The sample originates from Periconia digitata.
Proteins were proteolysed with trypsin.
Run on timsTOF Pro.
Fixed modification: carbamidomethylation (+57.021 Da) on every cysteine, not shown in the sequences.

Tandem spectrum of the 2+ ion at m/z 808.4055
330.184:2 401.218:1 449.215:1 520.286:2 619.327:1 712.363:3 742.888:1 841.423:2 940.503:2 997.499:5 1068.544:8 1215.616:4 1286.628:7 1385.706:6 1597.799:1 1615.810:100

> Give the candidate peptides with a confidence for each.
MVVAFAGVEHTEAVR
P(correct): 0.99

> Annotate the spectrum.
712.363 -> y6, 841.423 -> y7, 940.503 -> y8, 997.499 -> y9, 1068.544 -> y10, 1215.616 -> y11, 1286.628 -> y12, 1385.706 -> y13, 742.888 -> y14 2+, 330.184 -> b3, 401.218 -> b4, 619.327 -> b6, 1615.810 -> prec

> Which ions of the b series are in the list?
b3, b4 and b6.

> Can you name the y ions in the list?
y6, y7, y8, y9, y10, y11, y12, y13 and y14.

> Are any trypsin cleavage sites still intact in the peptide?
Missed cleavages: none.